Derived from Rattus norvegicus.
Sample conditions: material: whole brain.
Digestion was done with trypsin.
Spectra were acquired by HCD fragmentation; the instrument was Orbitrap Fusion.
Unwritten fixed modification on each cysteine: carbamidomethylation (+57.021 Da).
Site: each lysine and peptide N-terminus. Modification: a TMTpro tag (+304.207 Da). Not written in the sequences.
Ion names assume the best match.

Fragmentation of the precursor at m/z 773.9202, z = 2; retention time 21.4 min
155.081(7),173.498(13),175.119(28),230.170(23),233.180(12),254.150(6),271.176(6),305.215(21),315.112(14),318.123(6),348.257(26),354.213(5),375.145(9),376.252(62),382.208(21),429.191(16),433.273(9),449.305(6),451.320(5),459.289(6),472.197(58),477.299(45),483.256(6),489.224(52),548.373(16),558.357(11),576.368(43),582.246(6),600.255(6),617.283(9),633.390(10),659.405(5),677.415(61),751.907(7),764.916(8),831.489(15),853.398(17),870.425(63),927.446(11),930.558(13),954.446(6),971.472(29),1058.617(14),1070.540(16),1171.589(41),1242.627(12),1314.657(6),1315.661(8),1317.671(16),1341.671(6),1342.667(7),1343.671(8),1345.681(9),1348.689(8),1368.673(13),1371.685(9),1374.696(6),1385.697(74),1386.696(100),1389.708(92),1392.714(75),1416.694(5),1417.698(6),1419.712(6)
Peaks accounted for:
| m/z | ion |
|---|---|
| 870.425 | y8 |
| 376.252 | b1 |
| 677.415 | b4 |
| 472.197 | y4-NH3 |
| 489.224 | y4 |
| 477.299 | b2 |
| 576.368 | b3 |
| 1171.589 | y11 |
| 971.472 | y9 |
| 175.119 | y1 |
| 348.257 | a1 |
| 382.208 | internal PGVQ |
| 305.215 | tag ion |
| 853.398 | y8-NH3 |
| 1070.540 | y10 |
| 548.373 | a3 |
| 831.489 | b6 |
| 315.112 | internal PGC |
| 1058.617 | b8 |
| 930.558 | b7 |
| 558.357 | b3-H2O |
| 375.145 | y3-NH3 |
| 617.283 | y5 |
| 764.916 | prec-H2O++ |
| 155.081 | internal PG |
| 600.255 | y5-NH3 |
| 449.305 | a2 |
| 318.123 | y2-NH3 |
| 459.289 | b2-H2O |
| 954.446 | y9-NH3 |
| 254.150 | internal PGV |
| 659.405 | b4-H2O |
Call: ATVTPGVQPGCR - secure
Formula: C59[13C]7H112N18[15N]2O20S | Mass error: +0.0 ppm | Explained intensity: 55% | Bonds covered: 8 of 11 | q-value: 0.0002 | Neutral mass: 1545.826 Da | Order not shown by the fragments: P5-G6, P9-C11